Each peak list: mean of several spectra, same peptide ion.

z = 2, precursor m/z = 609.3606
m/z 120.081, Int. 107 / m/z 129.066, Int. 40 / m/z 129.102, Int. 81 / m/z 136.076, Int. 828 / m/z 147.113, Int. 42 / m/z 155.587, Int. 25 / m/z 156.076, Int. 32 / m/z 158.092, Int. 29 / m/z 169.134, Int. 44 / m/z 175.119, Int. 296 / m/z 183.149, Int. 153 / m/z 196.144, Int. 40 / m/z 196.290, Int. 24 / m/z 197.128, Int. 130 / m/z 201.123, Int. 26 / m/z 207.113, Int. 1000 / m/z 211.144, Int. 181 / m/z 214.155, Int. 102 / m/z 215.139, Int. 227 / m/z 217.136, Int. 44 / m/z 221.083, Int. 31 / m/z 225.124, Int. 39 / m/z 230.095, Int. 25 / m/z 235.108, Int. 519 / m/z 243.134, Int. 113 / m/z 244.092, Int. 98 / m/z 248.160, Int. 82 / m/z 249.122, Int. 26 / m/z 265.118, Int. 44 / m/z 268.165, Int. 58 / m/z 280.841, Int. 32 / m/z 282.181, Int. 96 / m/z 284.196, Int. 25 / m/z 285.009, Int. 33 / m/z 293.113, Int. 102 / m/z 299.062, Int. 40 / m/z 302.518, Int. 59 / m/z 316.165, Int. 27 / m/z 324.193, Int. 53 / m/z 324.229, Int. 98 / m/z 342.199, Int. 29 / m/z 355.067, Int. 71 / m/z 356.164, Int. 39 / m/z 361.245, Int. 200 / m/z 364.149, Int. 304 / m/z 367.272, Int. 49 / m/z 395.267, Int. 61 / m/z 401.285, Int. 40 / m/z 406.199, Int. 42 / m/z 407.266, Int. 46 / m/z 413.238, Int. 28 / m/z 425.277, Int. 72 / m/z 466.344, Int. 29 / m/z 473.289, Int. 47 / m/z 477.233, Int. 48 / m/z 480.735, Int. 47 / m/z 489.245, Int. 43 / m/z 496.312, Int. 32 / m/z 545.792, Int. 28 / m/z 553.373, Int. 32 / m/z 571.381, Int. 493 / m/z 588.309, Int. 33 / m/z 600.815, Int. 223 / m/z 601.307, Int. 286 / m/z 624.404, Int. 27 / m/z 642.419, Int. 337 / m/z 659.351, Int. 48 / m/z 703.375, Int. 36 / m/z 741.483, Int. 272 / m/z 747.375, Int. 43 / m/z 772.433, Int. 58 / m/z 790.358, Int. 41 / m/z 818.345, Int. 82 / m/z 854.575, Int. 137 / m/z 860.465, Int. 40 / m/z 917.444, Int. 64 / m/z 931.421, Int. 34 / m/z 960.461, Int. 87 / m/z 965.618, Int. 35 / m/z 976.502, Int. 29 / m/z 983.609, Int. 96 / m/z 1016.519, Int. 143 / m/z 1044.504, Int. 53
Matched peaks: 147.113 (y1 +K); 248.160 (y2 +T); 361.245 (y3 +L); 571.381 (y5 +PI); 642.419 (y6 +A); 741.483 (y7 +V); 854.575 (y8 +L); 983.609 (y9 +E); 235.108 (b2 +AY); 364.149 (b3 +E); 477.233 (b4 +L); 129.102 (y1-H2O); 553.373 (y5-H2O); 624.404 (y6-H2O); 207.113 (a2); 183.149 (internal-PI-CO); 197.128 (internal-LT-H2O); 211.144 (internal-PI); 215.139 (internal-LT); 225.124 (internal-EL-H2O); 243.134 (internal-EL); 265.118 (internal-YE-CO); 268.165 (internal-VAP); 282.181 (internal-API); 284.196 (internal-LVA); 293.113 (internal-YE); 324.193 (internal-ELV-H2O); 324.229 (internal-PIL); 342.199 (internal-ELV); 395.267 (internal-APIL); 406.199 (internal-YEL); 413.238 (internal-ELVA); 425.277 (internal-PILT); 136.076 (immonium Y)
Likeliest peptide: AYELVAPILTK
ID confidence: firm
Molecular formula: C58H96N12O16 | Calculated mass: 1216.7067 Da | Share of listed intensity explained: 67% | Bond coverage: 8 of 10 | Stretches of unproven order: A1-Y2, P7-I8

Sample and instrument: Organism(s): Escherichia coli. Fragmentation was carried out by HCD.